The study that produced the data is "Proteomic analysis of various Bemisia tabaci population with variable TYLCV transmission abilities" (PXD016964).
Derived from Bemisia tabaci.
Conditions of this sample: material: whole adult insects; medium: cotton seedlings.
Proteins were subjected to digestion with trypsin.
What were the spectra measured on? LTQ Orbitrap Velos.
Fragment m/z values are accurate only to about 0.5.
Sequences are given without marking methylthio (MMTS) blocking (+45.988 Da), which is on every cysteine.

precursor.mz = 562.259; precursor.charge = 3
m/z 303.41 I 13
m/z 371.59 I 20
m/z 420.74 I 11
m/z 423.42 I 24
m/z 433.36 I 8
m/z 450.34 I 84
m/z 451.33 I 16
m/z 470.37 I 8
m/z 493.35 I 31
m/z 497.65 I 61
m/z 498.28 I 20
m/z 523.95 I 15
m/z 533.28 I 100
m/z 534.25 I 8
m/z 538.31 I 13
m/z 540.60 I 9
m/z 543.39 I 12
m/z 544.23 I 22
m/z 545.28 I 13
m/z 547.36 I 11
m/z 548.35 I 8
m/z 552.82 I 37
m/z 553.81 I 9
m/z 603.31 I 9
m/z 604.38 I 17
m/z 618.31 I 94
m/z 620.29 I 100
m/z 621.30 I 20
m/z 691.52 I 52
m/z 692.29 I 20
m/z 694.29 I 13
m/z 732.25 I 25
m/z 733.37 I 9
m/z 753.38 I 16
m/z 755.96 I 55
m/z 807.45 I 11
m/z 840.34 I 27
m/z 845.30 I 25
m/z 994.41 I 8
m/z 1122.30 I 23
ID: RADMEELCAGLFQR
Confidence: 0.99
PTMs: only the fixed ones | Chemical formula: C69H113N21O22S3 | Calculated mass: 1683.7531 Da | Intensity explained: 72% | Backbone bonds with an ion: 7 of 13 | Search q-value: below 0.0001 | Taxon: Bemisia tabaci | Order not shown by the fragments: R1-E6, F12-Q13
Fragment annotation:
* 620.29 = y5
* 533.28 = b9^2
* 618.31 = b11^2
* 450.34 = y3
* 497.65 = b8^2
* 755.96 = b13^2
* 691.52 = y6
* 552.82 = b10-H2O^2
* 840.34 = y7
* 845.30 = b7
* 732.25 = b6
* 423.42 = b7^2
* 1122.30 = b10
* 621.30 = y5 isotope
* 451.33 = y3 isotope
* 420.74 = y7^2
* 603.31 = b5 or y5-NH3
* 733.37 = b6 isotope
* 994.41 = b8